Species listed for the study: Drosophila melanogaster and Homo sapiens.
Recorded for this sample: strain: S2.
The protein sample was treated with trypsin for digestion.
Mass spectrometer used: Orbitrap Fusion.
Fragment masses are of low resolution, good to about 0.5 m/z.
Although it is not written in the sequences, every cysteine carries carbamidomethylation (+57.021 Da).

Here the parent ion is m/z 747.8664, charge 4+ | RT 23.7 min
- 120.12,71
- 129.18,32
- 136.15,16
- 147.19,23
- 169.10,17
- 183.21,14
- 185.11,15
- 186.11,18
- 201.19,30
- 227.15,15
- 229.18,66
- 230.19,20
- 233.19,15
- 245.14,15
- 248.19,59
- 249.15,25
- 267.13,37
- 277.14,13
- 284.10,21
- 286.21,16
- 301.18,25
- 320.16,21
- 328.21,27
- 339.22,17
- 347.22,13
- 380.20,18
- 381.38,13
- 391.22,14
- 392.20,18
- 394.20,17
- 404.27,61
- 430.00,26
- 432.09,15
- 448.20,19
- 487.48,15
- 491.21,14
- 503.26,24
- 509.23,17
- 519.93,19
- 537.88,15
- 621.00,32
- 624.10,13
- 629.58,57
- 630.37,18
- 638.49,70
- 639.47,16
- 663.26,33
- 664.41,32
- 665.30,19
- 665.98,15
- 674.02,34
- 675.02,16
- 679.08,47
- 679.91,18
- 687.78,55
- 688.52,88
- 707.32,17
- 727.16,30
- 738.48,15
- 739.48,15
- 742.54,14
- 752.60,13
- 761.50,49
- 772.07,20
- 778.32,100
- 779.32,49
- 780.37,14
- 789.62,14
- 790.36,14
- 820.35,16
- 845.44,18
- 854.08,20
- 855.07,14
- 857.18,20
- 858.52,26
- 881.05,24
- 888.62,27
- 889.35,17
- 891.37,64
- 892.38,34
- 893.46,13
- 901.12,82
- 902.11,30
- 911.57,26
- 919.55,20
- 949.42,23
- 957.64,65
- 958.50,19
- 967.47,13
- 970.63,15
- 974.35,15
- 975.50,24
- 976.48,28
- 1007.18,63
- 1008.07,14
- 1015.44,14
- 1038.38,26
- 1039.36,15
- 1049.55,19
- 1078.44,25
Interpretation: EHLEKPIQVSNVFGQDEM(+15.99)IDCVGVTK
Confidence: very high, 99%
Modifications: oxidation on M18
Chemical formula: C128H206N34O44S2
Matched intensity: 36%
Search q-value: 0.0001
Order not shown by the fragments: E1-H2, K5-Q8, S10-N11, G14-Q15
Annotation:
147.19 y1 +K
248.19 y2 +T
347.22 y3 +V
404.27 y4 +G
503.26 y5 +V
663.26 y6 +C
778.32 y7 +D
891.37 y8 +I
1038.38 y9 +M(+15.99)
267.13 b2 +EH
380.20 b3 +L
509.23 b4 +E
975.50 b8
537.88 b9++ +V
638.49 b11++ +SN
687.78 b12++ +V
761.50 b13++ +F
854.08 b15++ +GQ
911.57 b16++ +D
1049.55 b18++ +EM(+15.99)
129.18 y1-H2O
491.21 b4-H2O
120.12 F immonium
779.32 y7 13C
892.38 y8 13C
1039.36 y9 13C